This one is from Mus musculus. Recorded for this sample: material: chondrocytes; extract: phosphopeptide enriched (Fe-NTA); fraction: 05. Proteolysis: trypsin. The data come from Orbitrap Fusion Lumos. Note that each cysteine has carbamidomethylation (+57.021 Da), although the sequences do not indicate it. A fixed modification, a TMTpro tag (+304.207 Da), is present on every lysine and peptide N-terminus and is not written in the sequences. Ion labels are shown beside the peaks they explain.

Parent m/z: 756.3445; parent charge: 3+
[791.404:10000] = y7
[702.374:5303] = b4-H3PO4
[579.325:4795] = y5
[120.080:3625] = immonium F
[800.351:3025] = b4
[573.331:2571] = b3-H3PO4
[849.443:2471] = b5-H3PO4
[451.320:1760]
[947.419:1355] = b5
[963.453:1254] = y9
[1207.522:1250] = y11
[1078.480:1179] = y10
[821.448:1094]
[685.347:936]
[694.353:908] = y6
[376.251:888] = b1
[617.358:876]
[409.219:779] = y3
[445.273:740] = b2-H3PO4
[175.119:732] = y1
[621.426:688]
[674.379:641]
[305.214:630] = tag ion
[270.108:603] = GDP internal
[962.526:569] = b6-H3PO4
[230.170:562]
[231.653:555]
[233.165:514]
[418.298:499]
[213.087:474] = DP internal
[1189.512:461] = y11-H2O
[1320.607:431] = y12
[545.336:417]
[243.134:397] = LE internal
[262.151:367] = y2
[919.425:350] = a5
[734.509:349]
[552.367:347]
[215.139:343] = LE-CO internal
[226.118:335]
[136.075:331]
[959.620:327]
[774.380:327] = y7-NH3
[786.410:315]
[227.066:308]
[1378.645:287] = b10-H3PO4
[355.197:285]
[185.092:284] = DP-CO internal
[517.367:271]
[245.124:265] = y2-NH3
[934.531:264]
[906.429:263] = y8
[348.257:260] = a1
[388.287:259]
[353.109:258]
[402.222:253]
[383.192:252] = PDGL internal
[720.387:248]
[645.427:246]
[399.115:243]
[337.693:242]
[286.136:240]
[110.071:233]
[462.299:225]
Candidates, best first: {"AS(ph)QEFLEDGDPDGLFSR": 0.99}
Modifications: phosphorylation on S2
Theoretical neutral mass: 2266.0116 Da
Error: +0.0 ppm
Stretches of unproven order: S2-E4, G13-L14